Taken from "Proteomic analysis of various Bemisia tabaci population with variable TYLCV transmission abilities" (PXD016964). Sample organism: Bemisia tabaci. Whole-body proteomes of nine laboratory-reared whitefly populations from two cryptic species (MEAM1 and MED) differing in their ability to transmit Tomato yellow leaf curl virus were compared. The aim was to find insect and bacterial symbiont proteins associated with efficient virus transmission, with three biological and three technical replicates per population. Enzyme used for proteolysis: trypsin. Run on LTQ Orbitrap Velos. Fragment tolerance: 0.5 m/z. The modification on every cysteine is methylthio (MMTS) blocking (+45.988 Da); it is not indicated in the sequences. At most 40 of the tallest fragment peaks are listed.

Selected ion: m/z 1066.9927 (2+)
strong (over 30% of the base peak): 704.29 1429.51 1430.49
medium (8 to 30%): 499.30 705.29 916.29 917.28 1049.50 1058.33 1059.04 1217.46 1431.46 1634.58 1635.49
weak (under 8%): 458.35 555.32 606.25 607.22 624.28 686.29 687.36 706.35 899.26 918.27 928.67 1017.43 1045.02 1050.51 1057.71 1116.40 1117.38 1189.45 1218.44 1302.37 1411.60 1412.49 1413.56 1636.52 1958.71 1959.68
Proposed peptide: LRNDFNASVTVPDCPGPER
Estimated probability: 0.99
Modified residues: only the fixed ones | Molecular formula: C89H141N27O30S2 | Theoretical neutral mass: 2131.9779 Da | Error: -3.3 ppm | Bond coverage: 8 of 18 | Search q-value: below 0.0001 | From protein: K Homology domain-containing protein (BEMITA_LOCUS12439, A0A9P0AMS1) | Position in protein: 51-69
Peak identities:
  458.35 y4+
  555.32 y5+
  704.29 y6+
  916.29 y8+
  1116.40 y10+
  1302.37 y12+
  1634.58 y15+
  499.30 b4+
  1017.43 b9+
  1217.46 b11+
  1429.51 b13+
  1958.71 b18+
  686.29 y6-H2O+
  899.26 y8-NH3+
  1411.60 b13-H2O+
  1412.49 b13-NH3+
  1189.45 a11+
  705.29 y6+ iso1
  917.28 y8+ iso1
  1218.44 b11+ iso1
  1413.56 b13-NH3+ iso1
  1430.49 b13+ iso1
  1635.49 y15+ iso1
  1959.68 b18+ iso1